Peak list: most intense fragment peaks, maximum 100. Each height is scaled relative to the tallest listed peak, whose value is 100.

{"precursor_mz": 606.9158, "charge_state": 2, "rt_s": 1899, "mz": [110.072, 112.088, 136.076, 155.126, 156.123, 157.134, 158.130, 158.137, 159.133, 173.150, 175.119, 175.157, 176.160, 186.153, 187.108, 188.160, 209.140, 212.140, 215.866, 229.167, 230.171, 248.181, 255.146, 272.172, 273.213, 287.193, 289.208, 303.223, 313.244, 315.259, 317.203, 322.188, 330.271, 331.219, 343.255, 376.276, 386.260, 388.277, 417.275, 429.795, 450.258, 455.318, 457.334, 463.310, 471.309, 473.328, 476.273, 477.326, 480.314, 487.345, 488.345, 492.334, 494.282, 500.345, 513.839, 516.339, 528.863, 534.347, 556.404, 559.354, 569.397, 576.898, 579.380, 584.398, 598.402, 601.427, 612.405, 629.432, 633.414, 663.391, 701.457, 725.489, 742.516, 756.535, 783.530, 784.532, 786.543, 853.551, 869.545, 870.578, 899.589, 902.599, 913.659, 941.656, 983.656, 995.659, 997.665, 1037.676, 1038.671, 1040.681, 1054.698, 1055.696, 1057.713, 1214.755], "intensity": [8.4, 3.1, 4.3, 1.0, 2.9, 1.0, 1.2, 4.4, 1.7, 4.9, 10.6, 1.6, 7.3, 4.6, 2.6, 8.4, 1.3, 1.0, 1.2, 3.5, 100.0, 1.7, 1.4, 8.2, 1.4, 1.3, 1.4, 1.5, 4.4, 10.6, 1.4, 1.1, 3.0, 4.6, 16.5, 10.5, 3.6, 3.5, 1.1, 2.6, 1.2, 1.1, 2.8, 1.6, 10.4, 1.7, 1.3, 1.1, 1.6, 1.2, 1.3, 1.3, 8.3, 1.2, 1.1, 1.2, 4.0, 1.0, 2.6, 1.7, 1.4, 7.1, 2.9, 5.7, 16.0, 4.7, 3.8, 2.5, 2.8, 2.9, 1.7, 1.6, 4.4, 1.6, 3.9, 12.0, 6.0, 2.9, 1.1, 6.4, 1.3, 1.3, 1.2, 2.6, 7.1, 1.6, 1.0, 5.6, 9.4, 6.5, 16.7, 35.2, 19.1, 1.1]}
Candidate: (+229.16)-LGAIPK(+229.16)R (toss-up, 55%); or (+229.16)-LGAIK(+229.16)PR (long shot, 5%)
The peaks leave doubt about the order of one residue pair.
Explained peaks, taking the likeliest candidate: 112.088 -> imm. R-NH3, 175.119 -> y1, 230.171 -> cleaved tag, 315.259 -> a1, 343.255 -> b1, 471.309 -> b3, 556.404 -> a4, 584.398 -> b4, 598.402 -> precursor-NH3++, 612.405 -> y3-NH3, 629.432 -> y3, 725.489 -> y4-NH3, 742.516 -> y4, 853.551 -> y6-NH3, 870.578 -> y6

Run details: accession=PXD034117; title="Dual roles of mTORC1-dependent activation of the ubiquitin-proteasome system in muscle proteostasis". Sample: Mus musculus. Digest: trypsin. Analysis was carried out on Q Exactive HF.